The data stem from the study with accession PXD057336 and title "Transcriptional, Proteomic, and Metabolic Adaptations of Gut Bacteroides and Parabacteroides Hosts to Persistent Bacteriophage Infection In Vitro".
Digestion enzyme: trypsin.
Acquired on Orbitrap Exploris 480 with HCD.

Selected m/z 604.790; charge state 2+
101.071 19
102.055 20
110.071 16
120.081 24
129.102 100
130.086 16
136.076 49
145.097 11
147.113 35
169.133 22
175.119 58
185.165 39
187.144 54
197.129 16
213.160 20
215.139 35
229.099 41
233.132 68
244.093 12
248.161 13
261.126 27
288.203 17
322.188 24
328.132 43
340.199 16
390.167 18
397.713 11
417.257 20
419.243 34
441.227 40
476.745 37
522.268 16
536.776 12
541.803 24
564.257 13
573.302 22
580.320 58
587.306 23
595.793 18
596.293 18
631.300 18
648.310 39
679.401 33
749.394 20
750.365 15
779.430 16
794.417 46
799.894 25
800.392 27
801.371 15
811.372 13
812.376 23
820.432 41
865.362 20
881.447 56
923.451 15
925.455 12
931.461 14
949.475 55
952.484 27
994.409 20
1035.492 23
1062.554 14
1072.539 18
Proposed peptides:
1) C[+39.9949]IASDVYNKR | 75%
Labelled peaks: 136.076 immonium Y, 175.119 y1, 229.099 a2, 328.132 b3, 340.199 y5^2, 397.713 y6^2, 417.257 y3, 441.227 y7^2, 476.745 y8^2, 580.320 y4, 794.417 y6, 881.447 y7, 952.484 y8